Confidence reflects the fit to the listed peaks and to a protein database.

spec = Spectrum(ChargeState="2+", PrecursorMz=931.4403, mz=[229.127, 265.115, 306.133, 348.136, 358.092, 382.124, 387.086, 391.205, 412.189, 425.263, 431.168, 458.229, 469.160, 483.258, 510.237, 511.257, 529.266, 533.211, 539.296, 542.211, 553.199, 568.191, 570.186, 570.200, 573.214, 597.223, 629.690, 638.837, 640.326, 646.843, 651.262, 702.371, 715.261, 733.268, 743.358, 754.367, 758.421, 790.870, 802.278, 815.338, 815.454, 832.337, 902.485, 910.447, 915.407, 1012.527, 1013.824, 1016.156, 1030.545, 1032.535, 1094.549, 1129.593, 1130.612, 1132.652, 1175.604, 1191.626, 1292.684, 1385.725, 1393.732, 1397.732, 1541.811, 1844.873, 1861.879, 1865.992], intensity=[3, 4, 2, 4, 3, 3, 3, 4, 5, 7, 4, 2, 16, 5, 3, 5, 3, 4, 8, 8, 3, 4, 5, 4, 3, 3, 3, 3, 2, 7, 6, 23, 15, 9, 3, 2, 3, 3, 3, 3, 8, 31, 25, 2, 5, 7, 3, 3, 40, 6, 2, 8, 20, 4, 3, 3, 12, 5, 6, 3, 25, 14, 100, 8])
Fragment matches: [(425.263, "y3+ +HLR"), (702.371, "y5+ +YN"), (815.454, "y6+ +L"), (902.485, "y7+ +S"), (1030.545, "y8+ +Q"), (1292.684, "y10+ +YV"), (646.843, "y10++"), (1393.732, "y11+ +T"), (469.160, "b3+ +C[+119.0041]VF"), (570.200, "b4+ +T"), (733.268, "b5+ +Y"), (832.337, "b6+ +V"), (1012.527, "y8-H2O+"), (715.261, "b5-H2O+"), (542.211, "a4+"), (1861.879, "precursor+"), (412.189, "int(FTY)"), (511.257, "int(VFTY)")]
Candidate sequences:
1. C[+119.0041]VFTYVQSLYNHLR, very likely
Modifications: cysteinylation on C1; Formula: C83H124N22O23S2; Theoretical neutral mass: 1860.8651 Da; Intensity explained: 60%; Backbone bonds with an ion: 8 of 13; Residues the ladder does not order: C1-F3, Y10-N11, H12-R14

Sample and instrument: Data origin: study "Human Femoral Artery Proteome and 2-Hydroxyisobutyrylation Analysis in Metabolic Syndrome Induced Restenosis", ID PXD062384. The sample derives from Homo sapiens. Proteolytic enzyme: trypsin. The experiment used timsTOF Pro as its mass spectrometer. Fragments with a clear isotope pattern were recalculated as singly charged ions.